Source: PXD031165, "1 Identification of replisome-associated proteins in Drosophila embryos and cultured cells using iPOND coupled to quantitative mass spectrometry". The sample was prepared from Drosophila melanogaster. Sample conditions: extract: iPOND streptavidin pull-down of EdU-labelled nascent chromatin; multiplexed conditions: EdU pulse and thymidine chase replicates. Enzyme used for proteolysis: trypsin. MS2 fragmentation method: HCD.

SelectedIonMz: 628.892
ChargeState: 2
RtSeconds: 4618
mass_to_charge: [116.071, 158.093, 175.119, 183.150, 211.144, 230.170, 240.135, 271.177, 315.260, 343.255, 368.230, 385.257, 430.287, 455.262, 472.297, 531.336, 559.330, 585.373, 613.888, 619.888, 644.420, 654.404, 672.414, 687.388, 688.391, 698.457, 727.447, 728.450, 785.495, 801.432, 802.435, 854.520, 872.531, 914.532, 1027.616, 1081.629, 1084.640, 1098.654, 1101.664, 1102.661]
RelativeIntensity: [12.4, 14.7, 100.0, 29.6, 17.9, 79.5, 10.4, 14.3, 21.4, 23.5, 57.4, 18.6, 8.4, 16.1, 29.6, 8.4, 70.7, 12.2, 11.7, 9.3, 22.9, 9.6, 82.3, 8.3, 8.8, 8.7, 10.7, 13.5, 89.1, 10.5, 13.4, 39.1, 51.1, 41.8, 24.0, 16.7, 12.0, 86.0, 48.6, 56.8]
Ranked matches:
- (tmt)-LESILSPIR 99%
Modifications: a TMT 6/10/11-plex tag on the N-terminus
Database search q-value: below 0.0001
Source protein: GM02445p (Dmel\CG11679, Q9VXQ8)
Location: 71-79
Protein's organism: Drosophila melanogaster
Residues whose order the peaks leave open: P7-I8
Peak labels:
158.09 → y1-NH3
175.12 → y1
183.15 → internal-PI-CO
211.14 → internal-PI
230.17 → whole tag
271.18 → y2-NH3
315.26 → a1
343.26 → b1
368.23 → y3-NH3
385.26 → y3
455.26 → y4-NH3
472.30 → b2
531.34 → a3
559.33 → b3
585.37 → y5
619.89 → p-H2O++
644.42 → a4
654.40 → b4-H2O
672.41 → b4
698.46 → y6
785.50 → b5
854.52 → b6-H2O
872.53 → b6
914.53 → y8